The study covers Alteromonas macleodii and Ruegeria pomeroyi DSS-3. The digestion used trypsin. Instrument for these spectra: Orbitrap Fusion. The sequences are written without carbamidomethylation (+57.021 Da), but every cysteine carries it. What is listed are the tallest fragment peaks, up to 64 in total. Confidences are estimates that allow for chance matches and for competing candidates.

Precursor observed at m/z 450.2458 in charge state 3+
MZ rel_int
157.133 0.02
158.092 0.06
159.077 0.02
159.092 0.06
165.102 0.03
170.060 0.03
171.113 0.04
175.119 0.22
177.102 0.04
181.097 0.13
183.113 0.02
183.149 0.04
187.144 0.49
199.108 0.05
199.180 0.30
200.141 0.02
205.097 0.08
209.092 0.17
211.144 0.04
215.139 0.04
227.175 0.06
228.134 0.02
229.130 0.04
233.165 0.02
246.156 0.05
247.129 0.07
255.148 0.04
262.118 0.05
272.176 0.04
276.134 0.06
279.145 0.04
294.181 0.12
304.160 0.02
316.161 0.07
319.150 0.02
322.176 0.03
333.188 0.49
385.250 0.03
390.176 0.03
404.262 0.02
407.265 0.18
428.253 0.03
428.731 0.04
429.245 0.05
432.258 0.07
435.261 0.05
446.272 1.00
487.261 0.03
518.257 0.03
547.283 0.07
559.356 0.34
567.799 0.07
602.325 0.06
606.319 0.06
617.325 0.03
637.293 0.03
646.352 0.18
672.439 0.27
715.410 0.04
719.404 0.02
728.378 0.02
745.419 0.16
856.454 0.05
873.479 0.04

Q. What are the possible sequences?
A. TLGGFQVVDREK
Assignment confidence: very strong, 99%
Not ruled out: none

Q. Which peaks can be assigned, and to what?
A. a2 at 187.144 | b2 at 215.139 | y7-NH3^2 at 428.731 | y3 at 432.258 | y4 at 547.283 | y10^2 at 567.799 | y5 at 646.352 | y6 at 745.419 | y7-NH3 at 856.454 | y7 at 873.479
Apparently also in the isolation window: EPLIISAR (2+), giving y1 at 175.119 | y2 at 246.156 | y3 at 333.188 | y4 at 446.272 | y5 at 559.356 | y6 at 672.439